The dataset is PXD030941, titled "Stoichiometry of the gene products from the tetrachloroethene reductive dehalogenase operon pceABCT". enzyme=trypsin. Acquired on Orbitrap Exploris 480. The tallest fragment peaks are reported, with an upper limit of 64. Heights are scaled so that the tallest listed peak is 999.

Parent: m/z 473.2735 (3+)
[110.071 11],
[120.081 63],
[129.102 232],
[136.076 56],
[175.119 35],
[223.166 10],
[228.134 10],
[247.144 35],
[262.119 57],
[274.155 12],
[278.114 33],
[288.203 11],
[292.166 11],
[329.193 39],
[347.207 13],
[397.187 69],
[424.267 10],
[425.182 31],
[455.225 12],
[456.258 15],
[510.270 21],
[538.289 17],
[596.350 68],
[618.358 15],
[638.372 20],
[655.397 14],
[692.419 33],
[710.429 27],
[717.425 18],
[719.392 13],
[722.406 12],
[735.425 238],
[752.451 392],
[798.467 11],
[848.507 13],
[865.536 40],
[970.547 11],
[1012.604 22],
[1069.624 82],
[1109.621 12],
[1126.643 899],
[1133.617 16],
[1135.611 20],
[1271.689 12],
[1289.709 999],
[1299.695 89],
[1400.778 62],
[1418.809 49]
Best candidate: KYGGFIPGLRPGR
Estimated probability: 99%
Elemental formula: C66H104N20O15; Monoisotopic mass: 1416.7990 Da; Error: -0.2 ppm; Share of listed intensity explained: 77%; Bonds covered: 9 of 12; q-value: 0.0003; Neutral mass: 1416.799 Da
Annotation:
175.119,y1
329.193,y3
655.397,y6
752.451,y7
865.536,y8
1012.604,y9
1069.624,y10
1126.643,y11
1289.709,y12
292.166,b2
638.372,y6-NH3
735.425,y7-NH3
848.507,y8-NH3
1109.621,y11-NH3
274.155,b2-H2O
262.119,int(GGF)
278.114,int(YGG)
424.267,int(PGLR)
425.182,int(YGGF)
120.081,immonium F
136.076,immonium Y